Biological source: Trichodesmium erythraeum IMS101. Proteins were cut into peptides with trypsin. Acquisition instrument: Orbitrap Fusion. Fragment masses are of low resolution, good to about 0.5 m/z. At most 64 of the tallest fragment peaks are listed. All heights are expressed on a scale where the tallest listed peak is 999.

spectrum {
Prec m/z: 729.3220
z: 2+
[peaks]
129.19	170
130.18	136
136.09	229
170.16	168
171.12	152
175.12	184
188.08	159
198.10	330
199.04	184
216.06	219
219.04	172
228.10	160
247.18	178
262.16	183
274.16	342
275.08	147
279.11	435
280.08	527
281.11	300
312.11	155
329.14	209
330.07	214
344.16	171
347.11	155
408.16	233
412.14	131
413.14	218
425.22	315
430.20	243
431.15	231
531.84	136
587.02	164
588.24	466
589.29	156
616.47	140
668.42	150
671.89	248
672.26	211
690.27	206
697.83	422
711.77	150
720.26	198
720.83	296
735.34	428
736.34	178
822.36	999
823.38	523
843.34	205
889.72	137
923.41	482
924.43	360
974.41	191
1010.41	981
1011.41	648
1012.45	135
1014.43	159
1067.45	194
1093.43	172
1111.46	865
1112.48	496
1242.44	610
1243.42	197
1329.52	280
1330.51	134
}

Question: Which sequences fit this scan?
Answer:
#1 QSMTSTSFYYSR: firm

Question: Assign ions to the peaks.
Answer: imm. Y (136.09), y1 (175.12), a2 (188.08), b2-H2O (198.10), b2 (216.06), y2 (262.16), b3-H2O (329.14), b3-NH3 (330.07), b3 (347.11), y3-NH3 (408.16), y3 (425.22), b4-H2O (430.20), y4 (588.24), y4 iso1 (589.29), p-H2O^2 (720.26), y5 (735.34), y5 iso1 (736.34), y6 (822.36), y6 iso1 (823.38), y7 (923.41), y7 iso1 (924.43), y8 (1010.41), y8 iso1 (1011.41), y9-H2O (1093.43), y9 (1111.46), y9 iso1 (1112.48), y10 (1242.44), y10 iso1 (1243.42), y11 (1329.52), y11 iso1 (1330.51)

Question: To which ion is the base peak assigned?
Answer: The ion at m/z 822.36 is y6, corresponding to the last 6 residues (SFYYSR), charge 1+.

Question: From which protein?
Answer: Magnesium protoporphyrin IX methyltransferase (Tery_4469, Q10WB8), residues 210 to 221.

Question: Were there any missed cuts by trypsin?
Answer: Missed sites: 0.

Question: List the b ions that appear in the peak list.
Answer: b2 and b3.